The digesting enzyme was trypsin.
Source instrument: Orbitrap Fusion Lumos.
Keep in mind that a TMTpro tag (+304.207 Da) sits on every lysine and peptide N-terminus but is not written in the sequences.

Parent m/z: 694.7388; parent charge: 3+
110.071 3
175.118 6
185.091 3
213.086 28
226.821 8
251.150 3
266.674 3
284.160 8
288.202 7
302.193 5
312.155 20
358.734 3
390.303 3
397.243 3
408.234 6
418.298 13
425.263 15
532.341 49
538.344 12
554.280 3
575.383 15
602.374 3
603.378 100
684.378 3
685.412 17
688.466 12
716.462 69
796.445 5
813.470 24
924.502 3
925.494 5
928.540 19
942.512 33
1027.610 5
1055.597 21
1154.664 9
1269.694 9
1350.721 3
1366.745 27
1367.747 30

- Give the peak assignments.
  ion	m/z
Imm-H	110.071
y1	175.118
PD-CO internal	185.091
PD internal	213.086
IH internal	251.150
y2	288.202
PDV internal	312.155
a1	390.303
y3-NH3	408.234
b1	418.298
y3	425.263
b2	532.341
y4	538.344
PDVLE internal	554.280
a3	575.383
b3	603.378
y5	685.412
a4	688.466
b4	716.462
y6-NH3	796.445
y6	813.470
y7-H2O	924.502
y7-NH3	925.494
b6	928.540
y7	942.512
b7	1027.610
y8	1055.597
y9	1154.664
y10	1269.694
y11	1366.745
y11 iso1	1367.747

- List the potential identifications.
  LNALPDVLEQFIHLR
Certainty: confident